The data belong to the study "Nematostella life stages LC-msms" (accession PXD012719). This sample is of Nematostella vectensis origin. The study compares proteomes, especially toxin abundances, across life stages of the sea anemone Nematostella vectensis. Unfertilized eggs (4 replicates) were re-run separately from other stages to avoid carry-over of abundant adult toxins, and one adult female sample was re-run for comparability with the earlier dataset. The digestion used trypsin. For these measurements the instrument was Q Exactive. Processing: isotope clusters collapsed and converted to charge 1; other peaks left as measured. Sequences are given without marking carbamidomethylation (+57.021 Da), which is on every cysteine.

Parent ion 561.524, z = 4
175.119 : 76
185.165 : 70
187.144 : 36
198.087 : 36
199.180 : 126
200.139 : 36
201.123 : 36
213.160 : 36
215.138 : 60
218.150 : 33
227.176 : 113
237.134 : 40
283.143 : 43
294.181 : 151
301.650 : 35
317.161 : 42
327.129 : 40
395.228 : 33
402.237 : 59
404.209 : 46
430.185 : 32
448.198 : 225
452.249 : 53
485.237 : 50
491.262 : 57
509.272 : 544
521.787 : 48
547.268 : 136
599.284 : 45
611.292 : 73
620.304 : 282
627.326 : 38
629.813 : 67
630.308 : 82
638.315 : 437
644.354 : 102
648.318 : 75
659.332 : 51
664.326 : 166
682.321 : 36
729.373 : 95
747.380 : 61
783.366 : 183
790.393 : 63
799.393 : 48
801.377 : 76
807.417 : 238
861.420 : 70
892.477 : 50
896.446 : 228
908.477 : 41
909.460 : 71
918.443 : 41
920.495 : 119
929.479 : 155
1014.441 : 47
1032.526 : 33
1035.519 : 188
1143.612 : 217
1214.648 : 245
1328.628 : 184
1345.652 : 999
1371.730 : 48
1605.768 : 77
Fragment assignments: 294.181 -> y(2) +FK, 395.228 -> y(3) +T, 452.249 -> y(4) +G, 509.272 -> y(5) +G, 638.315 -> y(6) +E, 801.377 -> y(7) +Y, 448.198 -> b(3) +YFH, 547.268 -> b(4) +V, 648.318 -> b(5) +T, 747.380 -> b(6) +V, 861.420 -> b(7) +N, 918.443 -> b(8) +G, 629.813 -> b(11)²⁺ +PKD, 1345.652 -> b(12) +S, 1605.768 -> b(14) +PY, 491.262 -> y(5)-H2O, 620.304 -> y(6)-H2O, 783.366 -> y(7)-H2O, 430.185 -> b(3)-H2O, 630.308 -> b(5)-H2O, 729.373 -> b(6)-H2O, 1328.628 -> b(12)-NH3, 664.326 -> b(12)-H2O²⁺, 283.143 -> a(2), 201.123 -> int. VT, 237.134 -> int. HV
Proposed sequence: YFHVTVNGPKDSPYEGGTFK
Match confidence: almost certain, 99%
Lower-ranked matches: none found
Modified residues: none
Monoisotopic mass: 2242.0695 Da
Intensity explained: 58%
Cleavages seen: 14 of 19
Residues whose order the peaks leave open: Y1-H3, P9-D11, F19-K20